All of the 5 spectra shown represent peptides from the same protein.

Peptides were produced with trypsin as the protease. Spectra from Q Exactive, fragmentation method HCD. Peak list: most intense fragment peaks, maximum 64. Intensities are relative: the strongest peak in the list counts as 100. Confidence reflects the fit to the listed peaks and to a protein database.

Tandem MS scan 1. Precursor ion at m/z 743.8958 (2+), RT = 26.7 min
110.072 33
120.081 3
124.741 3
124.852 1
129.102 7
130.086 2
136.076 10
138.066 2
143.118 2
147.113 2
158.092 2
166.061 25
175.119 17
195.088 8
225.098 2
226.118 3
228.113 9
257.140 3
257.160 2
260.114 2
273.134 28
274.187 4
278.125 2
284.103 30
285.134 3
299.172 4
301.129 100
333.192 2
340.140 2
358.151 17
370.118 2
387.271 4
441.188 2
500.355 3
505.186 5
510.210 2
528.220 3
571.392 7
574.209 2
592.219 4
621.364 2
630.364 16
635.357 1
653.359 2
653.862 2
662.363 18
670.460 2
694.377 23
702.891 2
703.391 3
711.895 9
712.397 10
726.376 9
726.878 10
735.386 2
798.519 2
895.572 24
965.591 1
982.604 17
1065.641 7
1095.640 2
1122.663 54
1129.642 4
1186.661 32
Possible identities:
#1 YHGM[Oxidation]SPQVALLVR, 0.99
Peak assignments:
ion	m/z
y1 +R	175.119
y2 +V	274.187
y3 +L	387.271
y4 +L	500.355
y5 +A	571.392
y6 +V	670.460
y7 +Q	798.519
y8 +P	895.572
y9 +S	982.604
y10 +M[Oxidation]	1129.642
y11 +G	1186.661
y12^2+ +H	662.363
b2 +YH	301.129
b3 +G	358.151
b4 +M[Oxidation]	505.186
b5 +S	592.219
y1-NH3	158.092
y2-NH3	257.160
y10-CH4SO	1065.641
y11-CH4SO	1122.663
y12-CH4SO^2+	630.364
y12-H2O^2+	653.359
b3-H2O	340.140
b4-CH4SO	441.188
b5-CH4SO	528.220
b5-H2O	574.209
a2	273.134
prec-CH4SO^2+	711.895
prec-NH3^2+	735.386
internal HG	195.088
internal PQ	226.118
internal QVA	299.172
H immonium	110.072
Y immonium	136.076
y12-H2O^2+ isotope	653.862
prec-CH4SO^2+ isotope	712.397

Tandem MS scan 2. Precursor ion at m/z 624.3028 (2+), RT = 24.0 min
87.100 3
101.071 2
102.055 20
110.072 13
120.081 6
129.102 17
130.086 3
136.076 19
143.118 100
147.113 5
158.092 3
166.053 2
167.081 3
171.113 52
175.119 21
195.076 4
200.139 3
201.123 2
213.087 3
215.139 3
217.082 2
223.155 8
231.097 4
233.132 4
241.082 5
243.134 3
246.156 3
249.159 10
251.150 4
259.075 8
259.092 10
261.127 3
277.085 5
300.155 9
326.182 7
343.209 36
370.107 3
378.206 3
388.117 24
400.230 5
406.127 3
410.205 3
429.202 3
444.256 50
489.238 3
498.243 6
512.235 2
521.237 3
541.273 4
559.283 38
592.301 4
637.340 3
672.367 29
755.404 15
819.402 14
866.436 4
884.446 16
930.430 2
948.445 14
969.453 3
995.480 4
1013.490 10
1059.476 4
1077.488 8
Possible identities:
#1 GLEEM[Oxidation]LDTPAR, 0.99
Peak assignments:
ion	m/z
y1 +R	175.119
y2 +A	246.156
y3 +P	343.209
y4 +T	444.256
y5 +D	559.283
y6 +L	672.367
y7 +M[Oxidation]	819.402
y7^2+	410.205
y8 +E	948.445
y9 +E	1077.488
b2 +GL	171.113
b3 +E	300.155
b4 +E	429.202
y1-NH3	158.092
y3-NH3	326.182
y5-H2O	541.273
y7-CH4SO	755.404
y7-CH4SO^2+	378.206
y8-CH4SO	884.446
y8-H2O	930.430
y9-CH4SO	1013.490
y9-H2O	1059.476
b5-CH4SO	512.235
a2	143.118
prec-CH4SO^2+	592.301
internal LE-CO	215.139
internal DT	217.082
internal EE-CO	231.097
internal M[Oxidation]L-CO	233.132
internal EE-H2O	241.082
internal LE	243.134
internal EM[Oxidation]-H2O	259.075
internal EE	259.092
internal M[Oxidation]L	261.127
internal EM[Oxidation]	277.085
internal EEM[Oxidation]-H2O	388.117
internal EEM[Oxidation]	406.127
E immonium	102.055

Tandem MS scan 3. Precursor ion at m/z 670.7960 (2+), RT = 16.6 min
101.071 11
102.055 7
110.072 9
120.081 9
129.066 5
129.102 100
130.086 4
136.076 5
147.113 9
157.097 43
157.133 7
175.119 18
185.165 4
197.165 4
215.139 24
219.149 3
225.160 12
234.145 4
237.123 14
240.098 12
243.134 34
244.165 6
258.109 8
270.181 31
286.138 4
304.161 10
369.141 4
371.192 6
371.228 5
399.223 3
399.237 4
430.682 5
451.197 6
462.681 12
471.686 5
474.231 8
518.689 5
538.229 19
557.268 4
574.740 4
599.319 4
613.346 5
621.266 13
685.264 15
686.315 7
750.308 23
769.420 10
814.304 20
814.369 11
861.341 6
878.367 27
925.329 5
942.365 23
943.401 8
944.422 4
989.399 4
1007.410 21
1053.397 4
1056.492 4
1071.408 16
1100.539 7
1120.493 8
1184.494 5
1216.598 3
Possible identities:
#1 GVLEQEM[Oxidation]SM[Oxidation]ER, 0.99
Peak assignments:
ion	m/z
y1 +R	175.119
y2 +E	304.161
y3 +M[Oxidation]	451.197
y4 +S	538.229
y5 +M[Oxidation]	685.264
y6 +E	814.304
y7 +Q	942.365
y7^2+	471.686
y8 +E	1071.408
y9 +L	1184.494
b2 +GV	157.097
b3 +L	270.181
b4 +E	399.223
y4-CH4SO	474.231
y5-CH4SO	621.266
y6-CH4SO	750.308
y7-CH4SO	878.367
y7-H2O^2+	462.681
y8-CH4SO	1007.410
y8-H2O	1053.397
y9-CH4SO	1120.493
a2	129.102
a4	371.228
internal LE-CO	215.139
internal EQ-H2O	240.098
internal LE	243.134
internal EQ	258.109
internal LEQ	371.192
Q immonium	101.071
E immonium	102.055

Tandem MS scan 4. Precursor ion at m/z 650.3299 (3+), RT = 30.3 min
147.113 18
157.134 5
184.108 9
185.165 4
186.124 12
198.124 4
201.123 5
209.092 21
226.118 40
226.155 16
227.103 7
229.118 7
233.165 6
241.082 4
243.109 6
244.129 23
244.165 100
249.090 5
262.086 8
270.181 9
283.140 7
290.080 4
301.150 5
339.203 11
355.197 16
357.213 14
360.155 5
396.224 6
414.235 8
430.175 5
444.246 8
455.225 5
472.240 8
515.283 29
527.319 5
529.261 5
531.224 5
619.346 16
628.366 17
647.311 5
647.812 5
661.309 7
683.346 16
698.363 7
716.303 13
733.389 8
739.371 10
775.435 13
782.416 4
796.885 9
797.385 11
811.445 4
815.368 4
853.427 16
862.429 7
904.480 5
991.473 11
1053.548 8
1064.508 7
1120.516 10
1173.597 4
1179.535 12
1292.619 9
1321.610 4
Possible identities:
#1 DKLDGKLDC[Carbamidomethyl]EFIAAEPK, 0.99
Peak assignments:
ion	m/z
y1 +K	147.113
y2 +P	244.165
y4 +AE	444.246
y5 +A	515.283
y6 +I	628.366
y7 +F	775.435
y8 +E	904.480
y9 +C[Carbamidomethyl]	1064.508
y10 +D	1179.535
y11 +L	1292.619
y13^2+ +GK	739.371
y14^2+ +D	796.885
y15^2+ +L	853.427
b2 +DK	244.129
b3 +L	357.213
b4 +D	472.240
b5 +G	529.261
b11	1321.610
b11^2+	661.309
y2-H2O	226.155
y3-H2O	355.197
b2-H2O	226.118
b2-NH3	227.103
b3-H2O	339.203
internal GK	186.124
internal LD-CO	201.123
internal LD	229.118
internal C[Carbamidomethyl]E-CO	262.086
internal C[Carbamidomethyl]E	290.080
internal DGK	301.150
internal KLDG	414.235
y14^2+ isotope	797.385

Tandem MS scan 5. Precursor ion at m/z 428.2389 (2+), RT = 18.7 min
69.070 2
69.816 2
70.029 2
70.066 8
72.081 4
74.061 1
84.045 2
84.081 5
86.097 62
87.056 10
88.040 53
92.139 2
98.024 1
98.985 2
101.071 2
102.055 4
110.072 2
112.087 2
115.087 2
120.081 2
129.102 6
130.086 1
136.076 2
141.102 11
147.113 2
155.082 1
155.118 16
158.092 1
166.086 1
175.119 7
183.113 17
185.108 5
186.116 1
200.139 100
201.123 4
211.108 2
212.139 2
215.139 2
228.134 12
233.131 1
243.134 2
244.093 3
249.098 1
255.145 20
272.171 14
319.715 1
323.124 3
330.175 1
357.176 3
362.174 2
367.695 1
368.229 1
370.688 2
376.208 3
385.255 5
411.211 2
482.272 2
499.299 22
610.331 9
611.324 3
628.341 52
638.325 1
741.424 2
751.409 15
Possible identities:
#1 NIENLPR, 0.99
Peak assignments:
ion	m/z
y1 +R	175.119
y2 +P	272.171
y3 +L	385.255
y4 +N	499.299
y5 +E	628.341
y6 +I	741.424
b2 +NI	228.134
b3 +E	357.176
y1-NH3	158.092
y2-NH3	255.145
y3-NH3	368.229
y4-NH3	482.272
y5-H2O	610.331
b2-NH3	211.108
a1	87.056
a2	200.139
internal IE-CO	215.139
internal IE	243.134
internal EN	244.093
P immonium	70.066
E-H2O immonium	84.045
L/I immonium	86.097
E immonium	102.055
R-NH3 immonium	112.087

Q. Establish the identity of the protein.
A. Tryptophan synthase beta chain 2 (trpB2, O27520, Methanothermobacter thermautotrophicus).

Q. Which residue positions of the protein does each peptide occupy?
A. NIENLPR (38-44), GVLEQEMSMER (49-59), GLEEMLDTPAR (85-95), DKLDGKLDCEFIAAEPK (277-293), YHGMSPQVALLVR (338-350).

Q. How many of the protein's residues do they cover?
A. Coverage: 59 of 429 residues, 14%.